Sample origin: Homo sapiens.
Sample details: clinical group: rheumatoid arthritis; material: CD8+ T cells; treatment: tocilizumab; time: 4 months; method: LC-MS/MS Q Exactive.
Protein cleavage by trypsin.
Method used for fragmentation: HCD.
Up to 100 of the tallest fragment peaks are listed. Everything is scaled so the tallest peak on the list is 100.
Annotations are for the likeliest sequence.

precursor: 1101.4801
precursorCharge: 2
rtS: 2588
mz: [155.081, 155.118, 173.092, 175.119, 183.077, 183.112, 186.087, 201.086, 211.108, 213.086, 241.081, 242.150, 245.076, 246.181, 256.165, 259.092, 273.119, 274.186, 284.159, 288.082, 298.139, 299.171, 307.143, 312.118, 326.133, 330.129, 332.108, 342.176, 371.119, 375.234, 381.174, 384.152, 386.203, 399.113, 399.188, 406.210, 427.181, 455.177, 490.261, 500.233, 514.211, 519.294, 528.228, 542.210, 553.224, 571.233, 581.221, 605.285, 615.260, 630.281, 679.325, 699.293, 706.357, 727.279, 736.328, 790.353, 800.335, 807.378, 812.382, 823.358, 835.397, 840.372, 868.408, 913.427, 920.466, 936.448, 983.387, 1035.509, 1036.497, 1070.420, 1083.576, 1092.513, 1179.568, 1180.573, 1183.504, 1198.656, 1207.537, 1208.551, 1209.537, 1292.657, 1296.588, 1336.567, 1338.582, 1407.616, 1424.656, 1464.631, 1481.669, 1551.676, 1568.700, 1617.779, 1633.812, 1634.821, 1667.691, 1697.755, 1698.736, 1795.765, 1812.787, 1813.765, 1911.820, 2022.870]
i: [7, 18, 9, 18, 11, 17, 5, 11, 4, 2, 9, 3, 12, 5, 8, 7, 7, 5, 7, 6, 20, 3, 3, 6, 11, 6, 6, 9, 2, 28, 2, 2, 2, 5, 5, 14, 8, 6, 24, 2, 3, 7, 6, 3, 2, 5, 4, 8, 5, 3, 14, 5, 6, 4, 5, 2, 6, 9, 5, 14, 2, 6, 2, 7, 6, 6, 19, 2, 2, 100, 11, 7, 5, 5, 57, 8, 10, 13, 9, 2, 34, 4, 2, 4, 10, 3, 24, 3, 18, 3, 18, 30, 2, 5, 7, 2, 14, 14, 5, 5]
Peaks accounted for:
y1	175.119
y2	274.186
y3	375.234
y4	490.261
y5	605.285
y6	736.328
y7	823.358
y8	983.387
y9	1070.420
y10	1183.504
y11	1296.588
y12	1424.656
y13	1481.669
y14	1568.700
y15	1697.755
y17	1911.820
y12-17	1407.616
y13-17	1464.631
y14-17	1551.676
y15-18(2+)	840.372
int GQ	186.087
int QL	242.150
int DE	245.076
int SGQ	273.119
int GQL	299.171
int DES	332.108
int SGQL	386.203
Top candidate: (ac)-M(ox)TVDESGQLISC(cam)SMDDTVR (0.90)
Modifications: acetylation on the N-terminus, oxidation on M1 and carbamidomethylation on C12 | Mass error: +7.7 ppm | Bonds covered: 16 of 18 | Protein's organism: Homo sapiens | Order taken from the database: M1-T2, V3-D4